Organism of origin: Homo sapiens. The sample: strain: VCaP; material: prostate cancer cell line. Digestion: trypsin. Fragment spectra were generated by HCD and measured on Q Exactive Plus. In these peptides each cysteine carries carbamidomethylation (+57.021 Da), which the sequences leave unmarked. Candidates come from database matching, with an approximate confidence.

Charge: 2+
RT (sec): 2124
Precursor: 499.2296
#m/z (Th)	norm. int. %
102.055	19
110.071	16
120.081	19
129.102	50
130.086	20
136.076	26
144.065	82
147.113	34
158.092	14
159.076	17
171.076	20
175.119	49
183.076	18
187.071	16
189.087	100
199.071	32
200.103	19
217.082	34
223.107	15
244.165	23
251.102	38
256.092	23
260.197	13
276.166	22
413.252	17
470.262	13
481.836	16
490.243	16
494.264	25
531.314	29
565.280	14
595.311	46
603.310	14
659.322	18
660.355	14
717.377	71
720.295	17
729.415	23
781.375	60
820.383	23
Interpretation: DTGETSM[Oxidation]LK (99%)
Modifications: oxidation on M7
Calculated monoisotopic mass: 996.4434 Da
Error: +1.3 ppm
Explained intensity: 50%
Cleavages seen: 5 of 8
Assigned peaks: 147.113: y(1), 260.197: y(2), 494.264: y(4), 595.311: y(5), 781.375: y(7), 217.082: b(2), 129.102: y(1)-H2O, 130.086: y(1)-NH3, 531.314: y(5)-CH4SO, 660.355: y(6)-CH4SO, 717.377: y(7)-CH4SO, 199.071: b(2)-H2O, 256.092: b(3)-H2O, 189.087: a(2), 102.055: imm. E